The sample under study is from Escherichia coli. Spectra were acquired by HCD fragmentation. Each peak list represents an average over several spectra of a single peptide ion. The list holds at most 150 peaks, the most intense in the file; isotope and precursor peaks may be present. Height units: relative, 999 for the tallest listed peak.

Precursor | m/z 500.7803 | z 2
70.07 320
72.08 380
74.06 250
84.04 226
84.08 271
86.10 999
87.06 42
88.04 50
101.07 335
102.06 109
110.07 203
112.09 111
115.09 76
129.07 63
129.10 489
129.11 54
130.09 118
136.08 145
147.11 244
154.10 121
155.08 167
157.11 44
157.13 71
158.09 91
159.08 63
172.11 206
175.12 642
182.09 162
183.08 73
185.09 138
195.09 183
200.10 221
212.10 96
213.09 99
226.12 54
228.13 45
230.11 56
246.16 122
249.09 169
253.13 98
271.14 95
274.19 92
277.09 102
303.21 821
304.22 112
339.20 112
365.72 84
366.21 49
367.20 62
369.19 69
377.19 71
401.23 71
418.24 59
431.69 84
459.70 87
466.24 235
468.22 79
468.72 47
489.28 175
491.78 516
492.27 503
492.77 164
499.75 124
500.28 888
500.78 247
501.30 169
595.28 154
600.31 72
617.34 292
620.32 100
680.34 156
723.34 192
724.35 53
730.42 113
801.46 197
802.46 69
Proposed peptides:
1. QAALQADKR (99%)
Modified residues: none
Matched intensity: 53%
Fragment matches: 84.04 is imm Q-NH3, 84.08 is imm K-NH3, 86.10 is imm L/I, 88.04 is imm D, 101.07 is a1, 112.09 is imm R-NH3, 129.11 is imm R, 157.11 is y1-H2O, 158.09 is y1-NH3, 172.11 is a2, 175.12 is y1, 182.09 is b2-H2O, 183.08 is b2-NH3, 200.10 is b2, 253.13 is b3-H2O, 271.14 is b3, 303.21 is y2, 304.22 is y2 M+1, 365.72 is y6^2+, 366.21 is y6^2+ M+1, 367.20 is b4-NH3, 401.23 is y7^2+, 418.24 is y3, 489.28 is y4, 491.78 is p-H2O^2+, 492.27 is p-H2O^2+ M+1, 492.77 is p-H2O^2+ M+2, 500.78 is p^2+, 600.31 is y5-NH3, 617.34 is y5, 680.34 is b7-H2O, 730.42 is y6, 801.46 is y7, 802.46 is y7 M+1